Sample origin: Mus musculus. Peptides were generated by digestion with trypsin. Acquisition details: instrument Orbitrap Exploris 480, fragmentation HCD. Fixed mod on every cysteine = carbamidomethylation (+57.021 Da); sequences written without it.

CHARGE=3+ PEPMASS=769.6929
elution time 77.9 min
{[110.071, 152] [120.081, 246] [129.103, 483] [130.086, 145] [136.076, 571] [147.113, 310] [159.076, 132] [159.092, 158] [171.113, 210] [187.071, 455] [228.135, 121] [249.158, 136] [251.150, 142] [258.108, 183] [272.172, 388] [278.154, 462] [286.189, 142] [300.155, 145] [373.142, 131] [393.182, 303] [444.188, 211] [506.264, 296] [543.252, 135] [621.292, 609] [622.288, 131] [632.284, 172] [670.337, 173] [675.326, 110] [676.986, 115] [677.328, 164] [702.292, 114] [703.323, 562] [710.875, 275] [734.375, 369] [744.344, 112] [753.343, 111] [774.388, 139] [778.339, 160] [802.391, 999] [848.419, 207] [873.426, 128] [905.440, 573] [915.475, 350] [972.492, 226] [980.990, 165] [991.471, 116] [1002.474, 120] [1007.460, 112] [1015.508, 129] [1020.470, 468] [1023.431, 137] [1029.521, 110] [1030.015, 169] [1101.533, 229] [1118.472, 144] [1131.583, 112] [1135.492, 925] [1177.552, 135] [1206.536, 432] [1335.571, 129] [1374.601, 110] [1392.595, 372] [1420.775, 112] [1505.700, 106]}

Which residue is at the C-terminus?
Lysine (K)

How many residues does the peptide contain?
The peptide has 21 residues.

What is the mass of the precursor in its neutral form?
2306.057 Da = 3 × (m/z − 1.00728).

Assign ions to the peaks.
147.113 [y1] | 278.154 [y2] | 393.182 [y3] | 506.264 [y4] | 621.292 [y5] | 734.375 [y6] | 848.419 [y7] | 905.440 [y8] | 1020.470 [y9] | 1135.492 [y10] | 1206.536 [y11] | 1335.571 [y12] | 1392.595 [y13] | 753.343 [y14++] | 632.284 [b5] | 703.323 [b6] | 802.391 [b7] | 915.475 [b8] | 972.492 [b9] | 1101.533 [b10] | 129.103 [y1-H2O] | 130.086 [y1-NH3] | 1118.472 [y10-NH3] | 744.344 [y14-H2O++] | 778.339 [b15-H2O++] | 675.326 [a6] | 159.076 [int(GE-CO)] | 171.113 [int(AV)] | 187.071 [int(GE)] | 228.135 [int(NL)] | 258.108 [int(GEA)] | 300.155 [int(LGE)] | 444.188 [int(DWAA)] | 159.092 [immonium W]

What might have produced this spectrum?
MKDWAAVLGEADDGNLDLDMK
Match confidence: secure, 99%